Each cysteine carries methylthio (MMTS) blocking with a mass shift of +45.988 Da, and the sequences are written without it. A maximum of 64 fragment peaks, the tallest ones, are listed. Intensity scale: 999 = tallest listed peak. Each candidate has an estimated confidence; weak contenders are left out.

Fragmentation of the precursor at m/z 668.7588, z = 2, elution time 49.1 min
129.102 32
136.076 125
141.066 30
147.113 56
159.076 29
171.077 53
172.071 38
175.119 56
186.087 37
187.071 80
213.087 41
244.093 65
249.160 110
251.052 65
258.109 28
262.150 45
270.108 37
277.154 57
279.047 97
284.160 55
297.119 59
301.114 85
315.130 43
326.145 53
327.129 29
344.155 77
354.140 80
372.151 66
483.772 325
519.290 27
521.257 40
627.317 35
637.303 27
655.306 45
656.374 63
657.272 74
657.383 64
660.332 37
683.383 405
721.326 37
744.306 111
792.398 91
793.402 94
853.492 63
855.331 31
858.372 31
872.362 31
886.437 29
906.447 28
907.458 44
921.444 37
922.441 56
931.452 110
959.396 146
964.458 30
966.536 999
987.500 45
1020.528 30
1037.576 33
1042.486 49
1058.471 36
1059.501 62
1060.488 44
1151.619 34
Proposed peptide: ECVSQSPTCYK (very high)
Backbone bonds with an ion: 6 of 10 | Observed mass: 1335.503 Da
Fragment assignments: 147.113: y1; 657.272: y5; 744.306: y6; 872.362: y7; 959.396: y8; 1058.471: y9; 279.047: b2; 129.102: y1-H2O; 855.331: y7-NH3; 251.052: a2; 136.076: immonium Y

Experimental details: The sample derives from Rattus norvegicus. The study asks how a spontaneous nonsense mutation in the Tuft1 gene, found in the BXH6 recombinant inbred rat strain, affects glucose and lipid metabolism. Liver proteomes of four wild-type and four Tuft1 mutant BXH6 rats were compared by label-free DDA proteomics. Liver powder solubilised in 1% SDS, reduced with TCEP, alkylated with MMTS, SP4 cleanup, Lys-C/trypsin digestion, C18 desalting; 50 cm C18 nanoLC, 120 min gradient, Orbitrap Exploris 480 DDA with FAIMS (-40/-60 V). Sample details: strain: BXH6 recombinant inbred; material: liver; genotype: Tuft1 nonsense mutant. The proteins were cleaved with trypsin. Measured on Orbitrap Exploris 480 (HCD).